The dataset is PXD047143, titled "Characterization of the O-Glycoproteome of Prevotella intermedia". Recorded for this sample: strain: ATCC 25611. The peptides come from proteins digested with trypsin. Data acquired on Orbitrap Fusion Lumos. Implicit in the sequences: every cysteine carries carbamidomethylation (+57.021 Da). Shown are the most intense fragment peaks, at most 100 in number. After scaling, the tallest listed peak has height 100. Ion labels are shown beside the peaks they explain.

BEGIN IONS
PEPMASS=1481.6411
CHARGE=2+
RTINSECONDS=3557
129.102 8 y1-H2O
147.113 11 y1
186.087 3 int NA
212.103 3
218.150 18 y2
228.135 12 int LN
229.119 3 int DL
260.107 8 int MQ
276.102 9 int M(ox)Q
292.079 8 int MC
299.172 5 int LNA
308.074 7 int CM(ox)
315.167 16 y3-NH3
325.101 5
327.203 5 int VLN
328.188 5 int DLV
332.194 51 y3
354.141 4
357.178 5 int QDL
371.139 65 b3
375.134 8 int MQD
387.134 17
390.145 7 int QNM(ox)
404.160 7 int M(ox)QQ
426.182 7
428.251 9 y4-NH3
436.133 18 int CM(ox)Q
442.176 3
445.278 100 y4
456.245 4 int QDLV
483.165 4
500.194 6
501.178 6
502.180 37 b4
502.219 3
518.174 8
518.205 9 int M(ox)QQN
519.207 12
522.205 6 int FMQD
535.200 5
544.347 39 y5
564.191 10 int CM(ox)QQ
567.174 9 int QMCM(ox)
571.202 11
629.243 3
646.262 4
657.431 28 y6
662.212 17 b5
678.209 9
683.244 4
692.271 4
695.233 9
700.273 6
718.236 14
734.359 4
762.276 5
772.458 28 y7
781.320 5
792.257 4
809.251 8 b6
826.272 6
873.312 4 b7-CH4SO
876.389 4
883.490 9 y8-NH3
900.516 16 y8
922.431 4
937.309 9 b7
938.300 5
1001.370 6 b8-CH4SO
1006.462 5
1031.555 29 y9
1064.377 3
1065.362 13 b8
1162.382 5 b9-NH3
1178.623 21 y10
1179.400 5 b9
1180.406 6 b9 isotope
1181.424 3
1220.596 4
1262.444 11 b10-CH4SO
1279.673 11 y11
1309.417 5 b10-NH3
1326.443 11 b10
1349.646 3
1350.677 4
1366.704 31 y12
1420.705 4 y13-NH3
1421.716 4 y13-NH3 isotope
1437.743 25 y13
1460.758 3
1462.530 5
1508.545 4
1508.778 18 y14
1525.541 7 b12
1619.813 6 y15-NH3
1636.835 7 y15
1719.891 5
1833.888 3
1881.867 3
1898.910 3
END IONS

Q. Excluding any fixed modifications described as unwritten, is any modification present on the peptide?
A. Yes. Modification(s): cyclisation to pyroglutamate on the N-terminus, oxidation on M6 and oxidation on M10.

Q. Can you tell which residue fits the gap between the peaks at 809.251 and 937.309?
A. Peak-to-peak difference 128.058; matches glutamine (Q), residue mass 128.059.

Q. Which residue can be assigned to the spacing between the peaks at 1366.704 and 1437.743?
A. Between the peaks lies a gap of 71.039, matching alanine (A), for which the residue mass is 71.037.

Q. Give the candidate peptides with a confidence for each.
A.
1) (pyro)-QMQMCM(ox)QQNM(ox)QAASTFMQDLVLNAK [90%]
2) (pyro)-QMQM(ox)CMQQNM(ox)QAASTFMQDLVLNAK [10%]
Localization is not certain.

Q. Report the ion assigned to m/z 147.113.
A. mz=147.113; ion=y1; description=the last residue (K), charge 1+